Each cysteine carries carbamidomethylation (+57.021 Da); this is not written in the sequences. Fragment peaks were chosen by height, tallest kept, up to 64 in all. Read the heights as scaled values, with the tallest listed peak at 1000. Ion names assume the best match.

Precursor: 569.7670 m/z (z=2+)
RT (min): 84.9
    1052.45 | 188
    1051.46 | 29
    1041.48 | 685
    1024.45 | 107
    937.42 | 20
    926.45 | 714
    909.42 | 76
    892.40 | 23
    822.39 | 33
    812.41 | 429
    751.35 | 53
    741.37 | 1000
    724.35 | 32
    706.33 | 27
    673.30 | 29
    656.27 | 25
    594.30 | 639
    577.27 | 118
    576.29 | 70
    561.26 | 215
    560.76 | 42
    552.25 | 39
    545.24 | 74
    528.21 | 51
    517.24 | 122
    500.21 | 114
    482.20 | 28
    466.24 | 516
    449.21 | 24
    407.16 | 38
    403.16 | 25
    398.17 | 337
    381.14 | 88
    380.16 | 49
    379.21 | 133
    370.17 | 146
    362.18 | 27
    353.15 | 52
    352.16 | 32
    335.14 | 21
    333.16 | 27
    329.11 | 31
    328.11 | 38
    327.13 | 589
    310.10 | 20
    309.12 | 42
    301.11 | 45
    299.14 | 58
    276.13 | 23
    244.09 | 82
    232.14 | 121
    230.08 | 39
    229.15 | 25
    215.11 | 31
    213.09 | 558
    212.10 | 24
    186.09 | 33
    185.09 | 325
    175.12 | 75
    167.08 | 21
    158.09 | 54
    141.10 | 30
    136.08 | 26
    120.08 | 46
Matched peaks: 175.12 [y1 +R], 232.14 [y2 +G], 379.21 [y3 +F], 466.24 [y4 +S], 594.30 [y5 +Q], 741.37 [y6 +F], 812.41 [y7 +A], 926.45 [y8 +N], 1041.48 [y9 +D], 213.09 [b2 +PD], 327.13 [b3 +N], 398.17 [b4 +A], 545.24 [b5 +F], 673.30 [b6 +Q], 158.09 [y1-NH3], 215.11 [y2-NH3], 362.18 [y3-NH3], 449.21 [y4-NH3], 576.29 [y5-H2O], 577.27 [y5-NH3], 724.35 [y6-NH3], 909.42 [y8-NH3], 1024.45 [y9-NH3], 309.12 [b3-H2O], 310.10 [b3-NH3], 380.16 [b4-H2O], 381.14 [b4-NH3], 528.21 [b5-NH3], 656.27 [b6-NH3], 185.09 [a2], 299.14 [a3], 370.17 [a4], 517.24 [a5], 560.76 [p-H2O++], 561.26 [p-NH3++], 186.09 [internal NA], 230.08 [internal DN], 276.13 [internal FQ], 301.11 [internal DNA], 333.16 [internal NAF], 120.08 [immonium F]
Proposed peptide: PDNAFQSFGR
Assignment confidence: almost certain
Elemental formula: C50H71N15O16 | Matched intensity: 89% | Cleavages seen: 9 of 9 | Protein match: Chondroadherin (CHAD, O15335) | Residues: 235-244 | Measured neutral mass: 1137.519 Da | Specificity: one end was not made by the enzyme

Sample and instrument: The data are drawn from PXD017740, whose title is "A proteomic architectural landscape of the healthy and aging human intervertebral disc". The origin of the sample is Homo sapiens. Sample details: material: intervertebral disc; extract: 4M guanidine hydrochloride extract, tryptic peptides; fraction: high pH reversed-phase fraction 2. Proteolytic enzyme: trypsin. Instrument used: Orbitrap Fusion Lumos. Fragmentation used: HCD.